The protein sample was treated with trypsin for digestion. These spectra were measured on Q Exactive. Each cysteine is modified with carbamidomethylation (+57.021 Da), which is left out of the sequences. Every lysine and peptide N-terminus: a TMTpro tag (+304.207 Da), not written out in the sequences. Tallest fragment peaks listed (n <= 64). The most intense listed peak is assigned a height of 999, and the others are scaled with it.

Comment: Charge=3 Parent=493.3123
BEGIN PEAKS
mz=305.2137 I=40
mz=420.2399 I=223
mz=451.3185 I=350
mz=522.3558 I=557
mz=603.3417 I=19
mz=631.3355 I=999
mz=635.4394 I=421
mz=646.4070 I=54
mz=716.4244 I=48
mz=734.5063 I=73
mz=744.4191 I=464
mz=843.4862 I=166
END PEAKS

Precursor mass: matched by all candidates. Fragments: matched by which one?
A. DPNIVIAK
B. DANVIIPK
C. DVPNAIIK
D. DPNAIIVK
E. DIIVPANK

Select A (DPNIVIAK). b and y ions with a match: 8 for A, 2 for B, 2 for C, 3 for D and 3 for E.

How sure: very strong
Peak identities:
631.3355	b3
522.3558	y2
744.4191	b4
635.4394	y3
451.3185	y1
420.2399	b1
843.4862	b5
734.5063	y4
716.4244	a4
305.2137	whole tag
603.3417	a3